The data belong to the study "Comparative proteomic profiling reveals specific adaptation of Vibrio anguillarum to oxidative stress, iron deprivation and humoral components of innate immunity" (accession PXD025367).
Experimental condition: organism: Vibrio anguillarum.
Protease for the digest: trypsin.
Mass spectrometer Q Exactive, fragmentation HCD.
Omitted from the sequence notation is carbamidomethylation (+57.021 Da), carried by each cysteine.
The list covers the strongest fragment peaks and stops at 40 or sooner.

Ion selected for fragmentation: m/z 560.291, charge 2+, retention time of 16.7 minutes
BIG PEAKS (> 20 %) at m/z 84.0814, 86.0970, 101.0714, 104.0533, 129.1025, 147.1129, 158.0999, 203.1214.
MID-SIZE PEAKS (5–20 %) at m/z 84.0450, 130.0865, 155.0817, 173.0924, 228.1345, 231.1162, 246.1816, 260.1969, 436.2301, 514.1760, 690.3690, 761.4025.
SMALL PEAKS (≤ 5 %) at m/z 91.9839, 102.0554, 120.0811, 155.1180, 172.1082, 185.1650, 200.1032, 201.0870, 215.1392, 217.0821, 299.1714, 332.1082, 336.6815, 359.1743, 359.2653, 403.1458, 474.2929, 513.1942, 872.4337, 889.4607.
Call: MVQASEDLVK
ID confidence: 99%
Molecular formula: C47H82N12O17S
Theoretical neutral mass: 1118.5642 Da
Cleavages seen: 7 of 9
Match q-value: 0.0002
Residues the ladder does not order: M1-V2, S5-E6
Labelled peaks: 147.1129 y1+ | 246.1816 y2+ | 359.2653 y3+ | 474.2929 y4+ | 690.3690 y6+ | 761.4025 y7+ | 889.4607 y8+ | 231.1162 b2+ | 359.1743 b3+ | 129.1025 y1-H2O+ | 130.0865 y1-NH3+ | 336.6815 y6-H2O++ | 872.4337 y8-NH3+ | 436.2301 y8-H2O++ | 203.1214 a2+ | 172.1082 int. QA-CO | 200.1032 int. QA | 217.0821 int. SE | 228.1345 int. VQ | 299.1714 int. VQA | 332.1082 int. SED | 403.1458 int. ASED | 84.0450 immonium E-H2O | 84.0814 immonium K-NH3 | 86.0970 immonium L/I | 101.0714 immonium Q | 102.0554 immonium E | 104.0533 immonium M